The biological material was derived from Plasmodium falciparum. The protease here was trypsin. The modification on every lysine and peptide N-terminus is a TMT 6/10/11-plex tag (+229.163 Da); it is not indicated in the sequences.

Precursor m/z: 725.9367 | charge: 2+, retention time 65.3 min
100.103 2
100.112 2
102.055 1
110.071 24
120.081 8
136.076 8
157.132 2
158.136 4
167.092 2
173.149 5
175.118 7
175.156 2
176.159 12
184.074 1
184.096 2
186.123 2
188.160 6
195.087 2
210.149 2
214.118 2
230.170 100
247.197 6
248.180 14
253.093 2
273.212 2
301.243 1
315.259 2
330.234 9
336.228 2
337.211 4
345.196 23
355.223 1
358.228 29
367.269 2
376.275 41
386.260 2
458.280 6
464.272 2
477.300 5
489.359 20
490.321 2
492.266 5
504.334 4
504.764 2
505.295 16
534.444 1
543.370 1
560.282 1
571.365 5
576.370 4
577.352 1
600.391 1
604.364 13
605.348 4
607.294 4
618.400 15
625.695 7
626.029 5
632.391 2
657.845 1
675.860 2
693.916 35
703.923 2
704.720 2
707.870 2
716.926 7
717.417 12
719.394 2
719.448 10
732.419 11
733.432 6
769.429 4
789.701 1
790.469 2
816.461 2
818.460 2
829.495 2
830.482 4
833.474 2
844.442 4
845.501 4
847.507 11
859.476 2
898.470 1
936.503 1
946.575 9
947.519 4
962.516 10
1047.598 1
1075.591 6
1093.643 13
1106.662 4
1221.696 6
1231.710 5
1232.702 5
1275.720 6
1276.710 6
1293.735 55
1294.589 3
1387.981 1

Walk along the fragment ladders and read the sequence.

With a charge of 2+, the precursor at m/z 725.9367 amounts to 1449.859 Da as a neutral molecule.

With water plus a proton (19.018) as the starting point, the y ladder from the C-terminus reads:
y1 376.275: +357.257 = K(+229.16)
y2 489.359: +113.084 = L/I
y3 618.400: +129.041 = E
y4 719.448: +101.048 = T
y5 847.507: +128.059 = Q
y6 946.575: +99.068 = V
y7 1093.643: +147.068 = F
Going from the last y ion to the whole peptide (MH+): 357.22 = Q with the terminal +229.16

b-ion series, N-terminus onward, starting at 1.007 (a proton):
b1 358.228: +357.221 = Q with the terminal +229.16
b2 505.295: +147.067 = F
b3 604.364: +99.069 = V
b4 732.419: +128.055 = Q
b5 833.474: +101.055 = T
b6 962.516: +129.042 = E
b7 1075.591: +113.075 = L/I
What is left from the last b ion to MH+ less water: 357.26 = K(+229.16)

Assigned peptide QFVQTELK, theoretical mass 1449.860 Da. These steps cannot tell L from I.

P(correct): 99%
Fragment matches:
230.170: cleaved tag
376.275: y1
358.228: b1
489.359: y2
505.295: b2
618.400: y3
1093.643: y7
604.364: b3
717.417: p-NH3^2+
847.507: y5
732.419: b4
962.516: b6
719.448: y4
330.234: a1
946.575: y6
120.081: Imm-F
716.926: p-H2O^2+
1075.591: b7
477.300: a2
576.370: a3
830.482: y5-NH3
833.474: b5
829.495: y5-H2O
1047.598: a7
600.391: y3-H2O
102.055: Imm-E